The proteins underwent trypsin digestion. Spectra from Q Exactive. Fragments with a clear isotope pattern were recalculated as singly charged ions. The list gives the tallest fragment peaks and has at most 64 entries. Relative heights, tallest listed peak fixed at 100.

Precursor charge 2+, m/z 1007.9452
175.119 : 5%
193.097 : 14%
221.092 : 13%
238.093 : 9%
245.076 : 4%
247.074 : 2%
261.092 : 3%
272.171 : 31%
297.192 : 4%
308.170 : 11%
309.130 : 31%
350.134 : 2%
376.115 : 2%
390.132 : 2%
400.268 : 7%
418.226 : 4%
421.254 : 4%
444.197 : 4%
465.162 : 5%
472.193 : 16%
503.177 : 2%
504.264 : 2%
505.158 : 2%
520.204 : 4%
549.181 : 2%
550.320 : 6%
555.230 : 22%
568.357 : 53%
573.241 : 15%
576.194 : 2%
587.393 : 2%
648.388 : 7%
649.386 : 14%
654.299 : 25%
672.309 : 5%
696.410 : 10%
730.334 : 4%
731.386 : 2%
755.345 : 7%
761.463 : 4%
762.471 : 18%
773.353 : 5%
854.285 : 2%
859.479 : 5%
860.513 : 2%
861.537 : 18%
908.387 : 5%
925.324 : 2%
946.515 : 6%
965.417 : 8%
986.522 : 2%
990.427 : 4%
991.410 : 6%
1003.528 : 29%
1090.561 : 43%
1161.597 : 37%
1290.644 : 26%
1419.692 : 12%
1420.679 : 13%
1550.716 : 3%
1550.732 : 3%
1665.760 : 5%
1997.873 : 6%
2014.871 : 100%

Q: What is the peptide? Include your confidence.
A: GYEDMEEASGSYQPAKPR (confidence 99%)

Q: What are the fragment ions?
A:
| m/z | ion |
|---|---|
| 175.119 | y1 |
| 193.097 | a2 |
| 221.092 | b2 |
| 245.076 | ED internal |
| 247.074 | DM internal |
| 261.092 | ME internal |
| 272.171 | y2 |
| 297.192 | PAK internal |
| 350.134 | b3 |
| 376.115 | EDM internal |
| 390.132 | MEE internal |
| 400.268 | y3 |
| 465.162 | b4 |
| 505.158 | EDME internal |
| 568.357 | y5 |
| 696.410 | y6 |
| 854.285 | b7 |
| 859.479 | y7 |
| 925.324 | b8 |
| 946.515 | y8 |
| 1003.528 | y9 |
| 1090.561 | y10 |
| 1161.597 | y11 |
| 1290.644 | y12 |
| 1419.692 | y13 |
| 1550.732 | y14 |
| 1665.760 | y15 |
| 2014.871 | precursor |

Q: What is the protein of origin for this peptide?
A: SH3 domain-containing protein (NEMVEDRAFT_v1g79346, A7RF47), residues 320 to 337.